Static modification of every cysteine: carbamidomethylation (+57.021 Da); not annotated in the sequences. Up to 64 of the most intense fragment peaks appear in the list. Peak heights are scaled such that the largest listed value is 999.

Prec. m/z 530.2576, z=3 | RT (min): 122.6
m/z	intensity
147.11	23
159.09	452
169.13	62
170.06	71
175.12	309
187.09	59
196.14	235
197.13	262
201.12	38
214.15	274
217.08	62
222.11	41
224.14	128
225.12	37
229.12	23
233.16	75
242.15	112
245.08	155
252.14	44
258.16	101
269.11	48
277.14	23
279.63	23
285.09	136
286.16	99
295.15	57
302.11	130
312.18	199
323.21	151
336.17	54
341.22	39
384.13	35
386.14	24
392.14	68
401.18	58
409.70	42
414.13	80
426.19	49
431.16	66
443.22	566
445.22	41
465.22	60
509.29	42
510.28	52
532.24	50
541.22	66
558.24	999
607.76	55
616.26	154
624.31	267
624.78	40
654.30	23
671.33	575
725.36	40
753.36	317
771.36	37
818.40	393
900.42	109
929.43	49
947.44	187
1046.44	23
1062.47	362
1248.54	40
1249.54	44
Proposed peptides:
1. QIVWDEFIDMHR (prob. 99%)
Mods: none | Calculated mass: 1587.7504 Da | Precursor mass error: +0.4 ppm | Explained intensity: 83%
Assignments:
147.11	23	none
159.09	452	imm. W
169.13	62	none
170.06	71	none
175.12	309	y1+
187.09	59	none
196.14	235	none
197.13	262	none
201.12	38	internal ID-CO
214.15	274	a2+
217.08	62	internal DE-CO
222.11	41	y3++
224.14	128	b2-H2O+
225.12	37	b2-NH3+
229.12	23	internal ID
233.16	75	none
242.15	112	b2+
245.08	155	internal DE
252.14	44	none
258.16	101	internal VW-CO
269.11	48	internal MH
277.14	23	none
279.63	23	y4++
285.09	136	none
286.16	99	internal VW
295.15	57	y2-NH3+
302.11	130	internal WD
312.18	199	y2+
323.21	151	b3-H2O+
336.17	54	y5++
341.22	39	b3+
384.13	35	none
386.14	24	none
392.14	68	internal DEF
401.18	58	internal VWD
409.70	42	y6++
414.13	80	none
426.19	49	y3-NH3+
431.16	66	internal WDE
443.22	566	y3+
445.22	41	none
465.22	60	y7-H2O++
509.29	42	b4-H2O+
510.28	52	none
532.24	50	none
541.22	66	y4-NH3+
558.24	999	y4+
607.76	55	none
616.26	154	y9-NH3++
624.31	267	b5-H2O+
624.78	40	none
654.30	23	y5-NH3+
671.33	575	y5+
725.36	40	none
753.36	317	b6-H2O+
771.36	37	b6+
818.40	393	y6+
900.42	109	b7-H2O+
929.43	49	y7-H2O+
947.44	187	y7+
1046.44	23	none
1062.47	362	y8+
1248.54	40	y9+
1249.54	44	y9+ isotope

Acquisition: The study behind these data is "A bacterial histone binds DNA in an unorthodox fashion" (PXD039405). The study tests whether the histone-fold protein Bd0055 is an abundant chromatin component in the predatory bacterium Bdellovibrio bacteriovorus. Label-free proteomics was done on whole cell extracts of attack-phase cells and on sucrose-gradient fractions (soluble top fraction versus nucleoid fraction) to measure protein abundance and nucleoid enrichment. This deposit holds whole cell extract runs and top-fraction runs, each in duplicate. Proteins were cut into peptides with trypsin. Fragmentation used: HCD.